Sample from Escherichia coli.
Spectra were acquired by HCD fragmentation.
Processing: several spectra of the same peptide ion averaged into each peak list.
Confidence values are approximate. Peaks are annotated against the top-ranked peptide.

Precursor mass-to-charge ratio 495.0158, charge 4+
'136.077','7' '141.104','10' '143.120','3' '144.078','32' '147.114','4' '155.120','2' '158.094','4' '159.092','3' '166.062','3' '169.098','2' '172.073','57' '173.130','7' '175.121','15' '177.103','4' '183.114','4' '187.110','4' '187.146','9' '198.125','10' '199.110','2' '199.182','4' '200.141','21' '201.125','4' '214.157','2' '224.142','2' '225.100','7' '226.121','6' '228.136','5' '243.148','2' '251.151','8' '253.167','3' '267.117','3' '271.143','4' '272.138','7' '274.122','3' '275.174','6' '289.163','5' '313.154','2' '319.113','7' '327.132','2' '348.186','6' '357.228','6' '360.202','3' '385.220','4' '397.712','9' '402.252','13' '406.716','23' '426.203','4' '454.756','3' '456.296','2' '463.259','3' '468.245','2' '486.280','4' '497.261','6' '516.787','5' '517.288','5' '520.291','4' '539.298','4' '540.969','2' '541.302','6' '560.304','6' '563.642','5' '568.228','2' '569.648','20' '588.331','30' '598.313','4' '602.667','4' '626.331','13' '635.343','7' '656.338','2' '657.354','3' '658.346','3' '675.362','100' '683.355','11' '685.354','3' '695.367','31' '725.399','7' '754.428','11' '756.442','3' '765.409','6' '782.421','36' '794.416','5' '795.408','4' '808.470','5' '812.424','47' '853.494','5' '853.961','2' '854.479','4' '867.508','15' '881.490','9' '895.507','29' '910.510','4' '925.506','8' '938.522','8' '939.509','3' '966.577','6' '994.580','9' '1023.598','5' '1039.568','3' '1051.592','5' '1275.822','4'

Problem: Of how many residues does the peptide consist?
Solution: It has 18 residues.

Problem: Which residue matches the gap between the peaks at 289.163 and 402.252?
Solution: Subtraction gives 113.089, which matches the residue mass of leucine or isoleucine (L/I) (113.084).

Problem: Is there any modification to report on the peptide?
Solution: Affirmative: carbamidomethylation on the N-terminus.

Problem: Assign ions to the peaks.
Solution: y1 +R 175.121 | y2 +N 289.163 | y3 +L 402.252 | y4 +W 588.331 | y5 +S 675.362 | y6 +H 812.424 | y6++ 406.716 | y7 +I 925.506 | y7++ 463.259 | y9++ +GV 541.302 | y15++ 853.961 | y15+++ 569.648 | y16+++ +V 602.667 | b2 +[Carbamidomethyl]-GG 172.073 | b3 +V 271.143 | b14++ 695.367 | b16+++ +WL 563.642 | y1-NH3 158.094 | y2-NH3 272.138 | y3-NH3 385.220 | y5-H2O 657.354 | y5-NH3 658.346 | y6-H2O 794.416 | y6-NH3 795.408 | y6-H2O++ 397.712 | b10-H2O++ 468.245 | a2 144.078 | a3 243.148 | internal VS-H2O 169.098 | internal SL-CO 173.130 | internal SL-H2O 183.114 | internal VS 187.110 | internal LN-CO 200.141 | internal SL 201.125 | internal HS 225.100 | internal LN 228.136 | internal IH 251.151 | internal SW 274.122 | internal PGDG 327.132 | internal SLR 357.228 | internal PGDGV 426.203 | internal VSLR 456.296 | imm. W 159.092

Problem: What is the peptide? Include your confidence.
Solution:
  [Carbamidomethyl]-GGVSLRPGDGVIHSWLNR | 98%

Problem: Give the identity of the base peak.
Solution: The m/z 675.362 peak is y5, meaning the last 5 residues (SWLNR), charge 1+.

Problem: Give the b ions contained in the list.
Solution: b2, b3, b14 and b16.